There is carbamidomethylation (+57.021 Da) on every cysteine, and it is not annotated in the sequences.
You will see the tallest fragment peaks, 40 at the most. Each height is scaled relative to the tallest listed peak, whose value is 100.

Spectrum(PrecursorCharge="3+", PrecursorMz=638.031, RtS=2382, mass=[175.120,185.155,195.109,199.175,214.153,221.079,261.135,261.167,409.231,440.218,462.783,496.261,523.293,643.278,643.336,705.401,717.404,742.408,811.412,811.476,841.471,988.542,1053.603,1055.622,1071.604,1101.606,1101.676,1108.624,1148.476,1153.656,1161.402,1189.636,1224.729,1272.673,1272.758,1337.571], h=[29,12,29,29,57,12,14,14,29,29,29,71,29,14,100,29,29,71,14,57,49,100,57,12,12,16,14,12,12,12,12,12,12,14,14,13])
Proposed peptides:
* QLLNATGLIFVVFSPHR | high, 99%
Modifications: none; Elemental formula: C90H142N24O22; Calculated mass: 1911.0731 Da; Cleavages seen: 8 of 16
Marked peaks:
m/z 175.120: y(1)
m/z 409.231: y(3)
m/z 496.261: y(4)
m/z 643.336: y(5)
m/z 742.408: y(6)
m/z 841.471: y(7)
m/z 988.542: y(8)
m/z 1101.606: y(9)
m/z 811.476: b(8)
m/z 1071.604: b(10)
m/z 523.293: b(5)-17
m/z 1053.603: b(10)-18
m/z 1153.656: b(11)-17
m/z 214.153: a(2)

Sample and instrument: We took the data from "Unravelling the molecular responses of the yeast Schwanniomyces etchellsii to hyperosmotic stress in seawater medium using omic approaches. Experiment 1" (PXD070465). The sample: organism: Schwanniomyces etchellsii; strain: CECT 11406; material: yeast cells. Proteins were proteolysed with trypsin. The instrument in this experiment was TripleTOF 6600+.